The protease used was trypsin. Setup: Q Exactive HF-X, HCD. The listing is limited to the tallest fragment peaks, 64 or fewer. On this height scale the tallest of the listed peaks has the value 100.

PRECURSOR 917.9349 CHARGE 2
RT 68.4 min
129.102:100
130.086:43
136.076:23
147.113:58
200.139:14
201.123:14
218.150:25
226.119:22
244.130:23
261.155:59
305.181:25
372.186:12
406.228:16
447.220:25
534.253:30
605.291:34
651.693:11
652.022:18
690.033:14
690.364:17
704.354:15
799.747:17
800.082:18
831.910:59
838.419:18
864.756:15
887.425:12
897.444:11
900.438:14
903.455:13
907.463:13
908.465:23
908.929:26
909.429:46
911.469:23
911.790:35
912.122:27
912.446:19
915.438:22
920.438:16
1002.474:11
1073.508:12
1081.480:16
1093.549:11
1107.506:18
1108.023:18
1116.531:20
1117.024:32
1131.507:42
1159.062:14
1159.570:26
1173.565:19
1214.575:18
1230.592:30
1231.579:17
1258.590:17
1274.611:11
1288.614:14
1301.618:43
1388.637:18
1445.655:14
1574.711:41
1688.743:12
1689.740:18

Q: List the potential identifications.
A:
1. GDYFRYLSEVASGENK	99%

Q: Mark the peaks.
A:
- y1, 147.113
- y2, 261.155
- y4, 447.220
- y5, 534.253
- y6, 605.291
- y7, 704.354
- y9, 920.438
- y14 2+, 831.910
- b7, 915.438
- b8, 1002.474
- b9, 1131.507
- b10, 1230.592
- b11, 1301.618
- b12, 1388.637
- b13, 1445.655
- b14, 1574.711
- b15, 1688.743
- y1-H2O, 129.102
- y1-NH3, 130.086
- y2-NH3, 244.130
- y3-H2O, 372.186
- p-H2O 2+, 908.929
- p-NH3 2+, 909.429
- int LS, 201.123
- immonium Y, 136.076
- b15 M+1, 1689.740